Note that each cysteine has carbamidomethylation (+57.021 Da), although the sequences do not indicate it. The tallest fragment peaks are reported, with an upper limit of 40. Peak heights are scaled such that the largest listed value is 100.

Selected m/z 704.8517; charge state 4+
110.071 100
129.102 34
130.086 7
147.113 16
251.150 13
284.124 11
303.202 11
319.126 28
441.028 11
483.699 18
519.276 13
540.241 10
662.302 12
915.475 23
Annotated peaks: 147.113 -> y1+, 303.202 -> y3+, 519.276 -> y5+, 915.475 -> y9+, 483.699 -> b9++, 540.241 -> b10++, 662.302 -> b12++, 129.102 -> y1-H2O+, 130.086 -> y1-NH3+, 251.150 -> int. LH, 284.124 -> int. PAD, 110.071 -> Imm-H
Interpretation: KPGDDHSNDLMLLHLSQPADITDGVK
Probability correct: 90%
PTMs: none
Molecular formula: C120H194N34O42S
Calculated monoisotopic mass: 2815.3811 Da
Bonds covered: 7 of 25
Order not shown by the fragments: K1-D9, M11-L12, L13-Q17, P18-I21, T22-D23, G24-V25

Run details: Biological source: Rattus norvegicus. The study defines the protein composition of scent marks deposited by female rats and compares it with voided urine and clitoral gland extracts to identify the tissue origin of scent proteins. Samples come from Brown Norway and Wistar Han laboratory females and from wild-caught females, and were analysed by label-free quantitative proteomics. The sample: method: nanoLC-MS/MS, data-dependent acquisition, label-free. Protease used: trypsin.